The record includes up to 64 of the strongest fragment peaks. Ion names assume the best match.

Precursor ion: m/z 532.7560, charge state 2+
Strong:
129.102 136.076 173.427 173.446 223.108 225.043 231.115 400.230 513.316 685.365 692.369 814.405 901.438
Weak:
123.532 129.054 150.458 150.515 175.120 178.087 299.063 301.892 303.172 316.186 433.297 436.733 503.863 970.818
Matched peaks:
y1 +R	175.120
y4 +PGA	400.230
y5 +L	513.316
y7 +GD	685.365
y8 +E	814.405
y9 +S	901.438
a2	223.108
immonium Y	136.076
Leading candidate: YSEGDLPGAR
Confidence: 99%
Runners-up: n/a
Elemental formula: C45H69N13O17 | Calculated monoisotopic mass: 1063.4934 Da | Share of listed intensity explained: 55% | Bonds covered: 6 of 9 | Precursor neutral mass: 1063.497 Da | Order not fixed by the main ion series: G4-D5, P7-A9

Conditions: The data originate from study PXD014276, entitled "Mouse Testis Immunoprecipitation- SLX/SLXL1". Derived from Mus musculus. Immunoprecipitation of SLX/SLXL1 from mouse testis lysate followed by mass spectrometry. Testes from wild type, Slx knockout, Slxl1 knockout and double knockout males were compared to identify interacting proteins. Sample details: material: testis lysate; treatment: SLX/SLXL1 antibody immunoprecipitation. Protein digestion was performed with trypsin. The peptide ions were fragmented by HCD.